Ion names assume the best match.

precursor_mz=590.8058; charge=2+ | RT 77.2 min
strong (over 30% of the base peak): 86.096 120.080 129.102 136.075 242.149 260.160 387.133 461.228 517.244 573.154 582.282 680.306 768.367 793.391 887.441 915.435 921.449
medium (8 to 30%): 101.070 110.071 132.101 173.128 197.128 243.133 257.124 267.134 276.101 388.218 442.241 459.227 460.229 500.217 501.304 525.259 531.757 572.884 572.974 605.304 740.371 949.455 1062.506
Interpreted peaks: 86.096 = immonium L/I, 101.070 = a1, 132.101 = y1, 136.075 = immonium Y, 242.149 = y2-H2O, 243.133 = y2-NH3, 257.124 = internal QQ, 260.160 = y2, 276.101 = b2, 387.133 = b3-NH3, 388.218 = y3, 500.217 = b4-NH3, 501.304 = y4, 517.244 = b4, 680.306 = b5, 793.391 = b6, 921.449 = b7
What it could be: {"QM(ox)QLYLQQL": 0.99}
Formula: C52H85N13O16S | Precursor mass error: +1.1 ppm | Explained intensity: 44% | Cleavages seen: 6 of 8 | Source protein: Bromodomain-containing protein 4 (BRD4, O60885) | Precursor neutral mass: 1179.597 Da | Order not shown by the fragments: Q1-M2, Q3-L4

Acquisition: Sample organism: Homo sapiens. Experimental condition: run type: fraction series; strain: SK-N-MC expressing HLA-A*02:01; material: cells; health: Ewing sarcoma; treatment: interferon gamma; dose: 100 IU/mL; time: 24 h; extract: HLA class I peptides (bb7.2 immunoprecipitation); fraction: 6. Which protease was used? None; the peptides were measured undigested. The spectra come from Orbitrap Fusion, and fragmentation was by HCD.